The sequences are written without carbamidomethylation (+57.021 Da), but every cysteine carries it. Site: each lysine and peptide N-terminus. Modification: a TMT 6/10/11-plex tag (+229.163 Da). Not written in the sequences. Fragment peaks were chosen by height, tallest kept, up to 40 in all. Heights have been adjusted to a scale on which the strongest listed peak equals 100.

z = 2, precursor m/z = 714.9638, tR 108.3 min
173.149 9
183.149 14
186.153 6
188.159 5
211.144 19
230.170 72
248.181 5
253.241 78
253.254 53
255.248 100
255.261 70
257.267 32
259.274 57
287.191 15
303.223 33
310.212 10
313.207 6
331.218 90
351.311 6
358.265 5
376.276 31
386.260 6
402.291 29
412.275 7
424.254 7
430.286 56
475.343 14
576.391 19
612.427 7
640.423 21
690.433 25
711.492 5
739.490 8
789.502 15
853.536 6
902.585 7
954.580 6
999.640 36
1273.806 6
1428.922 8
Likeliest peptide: TVPLVNTVK (almost certain, 99%)
Modified residues: only the fixed ones | Molecular formula: C60[13C]8H119N13[15N]2O17 | Monoisotopic mass: 1427.9117 Da | Share of listed intensity explained: 55% | Bonds covered: 8 of 8 | Species: Mytilus galloprovincialis | Observed mass: 1427.913 Da
Annotation:
376.276 y1
475.343 y2
576.391 y3
690.433 y4
789.502 y5
902.585 y6
999.640 y7
331.218 b1
430.286 b2
640.423 b4
739.490 b5
853.536 b6
954.580 b7
358.265 y1-H2O
412.275 b2-H2O
303.223 a1
402.291 a2
612.427 a4
711.492 a5
1428.922 precursor
183.149 internal-PL-CO
211.144 internal-PL
310.212 internal-VPL
424.254 internal-PLVN
230.170 intact tag

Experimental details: organism=Mytilus galloprovincialis. The sample: material: oocytes; multiplexed conditions: seawater control, DMSO 1.5 M, ethylene glycol 1.5 M, each cryoprotectant with flash freezing or monitored slow freezing; fraction: 7. Cleaved with trypsin. Recorded on LTQ Orbitrap Elite.